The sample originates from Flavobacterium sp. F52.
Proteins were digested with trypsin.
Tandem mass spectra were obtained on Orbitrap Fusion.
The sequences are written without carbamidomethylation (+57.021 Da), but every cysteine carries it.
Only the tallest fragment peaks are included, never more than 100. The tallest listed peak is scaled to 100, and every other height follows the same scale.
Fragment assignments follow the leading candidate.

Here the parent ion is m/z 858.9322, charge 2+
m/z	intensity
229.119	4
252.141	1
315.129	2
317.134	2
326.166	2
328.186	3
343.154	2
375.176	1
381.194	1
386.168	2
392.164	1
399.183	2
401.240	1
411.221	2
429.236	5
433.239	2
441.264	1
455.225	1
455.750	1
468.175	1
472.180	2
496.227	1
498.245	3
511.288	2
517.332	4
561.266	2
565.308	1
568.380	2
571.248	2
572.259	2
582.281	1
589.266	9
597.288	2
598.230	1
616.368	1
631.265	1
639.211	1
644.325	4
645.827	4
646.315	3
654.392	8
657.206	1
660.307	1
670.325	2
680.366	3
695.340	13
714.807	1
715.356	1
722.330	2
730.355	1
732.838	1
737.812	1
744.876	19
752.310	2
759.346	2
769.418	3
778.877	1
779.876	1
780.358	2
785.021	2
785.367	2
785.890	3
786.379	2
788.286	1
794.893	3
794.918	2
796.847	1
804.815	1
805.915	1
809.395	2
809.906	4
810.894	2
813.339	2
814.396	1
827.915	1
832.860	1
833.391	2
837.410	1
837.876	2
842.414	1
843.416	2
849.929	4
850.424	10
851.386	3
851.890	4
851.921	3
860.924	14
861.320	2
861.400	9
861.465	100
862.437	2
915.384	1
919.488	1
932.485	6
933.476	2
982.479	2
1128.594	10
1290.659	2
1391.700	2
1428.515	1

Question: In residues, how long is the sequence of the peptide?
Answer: 14 amino acid residues.

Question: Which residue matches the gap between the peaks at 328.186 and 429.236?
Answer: The peaks are 101.050 apart, matching threonine (T) with residue mass 101.048.

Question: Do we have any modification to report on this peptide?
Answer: Nope.

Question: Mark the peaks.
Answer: 517.33 -> y4 | 654.39 -> y5 | 769.42 -> y6 | 932.49 -> y7 | 1128.59 -> y9 | 695.34 -> y11++ | 744.88 -> y12++ | 809.40 -> y13++ | 229.12 -> b2 | 328.19 -> b3 | 429.24 -> b4 | 589.27 -> b5 | 785.89 -> b13++ | 411.22 -> b4-H2O | 571.25 -> b5-H2O | 401.24 -> a4 | 561.27 -> a5 | 849.93 -> p-H2O++ | 850.42 -> p-NH3++

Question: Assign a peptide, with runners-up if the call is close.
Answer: VEVTCPVYDHEIKK, probability 0.99

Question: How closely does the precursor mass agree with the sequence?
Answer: The m/z should be 858.9349 in theory, so the error is -3.1 ppm.

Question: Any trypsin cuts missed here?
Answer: The sequence shows 1: after K13.

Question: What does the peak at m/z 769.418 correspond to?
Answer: mz=769.418; ion=y6; description=the last 6 residues (DHEIKK), charge 1+